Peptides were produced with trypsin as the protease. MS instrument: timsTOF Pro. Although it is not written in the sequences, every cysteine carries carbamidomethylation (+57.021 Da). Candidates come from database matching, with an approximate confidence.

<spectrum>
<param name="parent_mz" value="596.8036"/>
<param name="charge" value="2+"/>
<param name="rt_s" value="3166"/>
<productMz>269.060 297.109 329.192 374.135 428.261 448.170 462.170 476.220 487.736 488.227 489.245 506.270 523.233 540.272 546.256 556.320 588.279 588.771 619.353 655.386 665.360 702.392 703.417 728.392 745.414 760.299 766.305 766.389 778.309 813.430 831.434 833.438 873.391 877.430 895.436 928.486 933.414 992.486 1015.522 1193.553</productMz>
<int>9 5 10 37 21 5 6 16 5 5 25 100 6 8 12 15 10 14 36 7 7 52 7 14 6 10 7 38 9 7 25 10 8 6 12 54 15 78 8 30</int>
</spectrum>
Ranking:
* ISPEM[+15.9949]IPSFR, 99%
Monoisotopic mass: 1191.5958 Da; Error: -2.6 ppm; Bonds covered: 6 of 9; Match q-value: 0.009; Measured neutral mass: 1191.593 Da
Fragment ions: 374.135 [int. PEM[+15.9949]] | 487.736 [y8-H2O^2+] | 488.227 [y8-NH3^2+] | 489.245 [y4-NH3] | 506.270 [y4] | 540.272 [y9^2+] | 619.353 [y5] | 702.392 [y6-CH4SO] | 766.389 [y6] | 831.434 [y7-CH4SO] | 877.430 [y7-H2O] | 895.436 [y7] | 928.486 [y8-CH4SO] | 992.486 [y8] | 1015.522 [y9-CH4SO]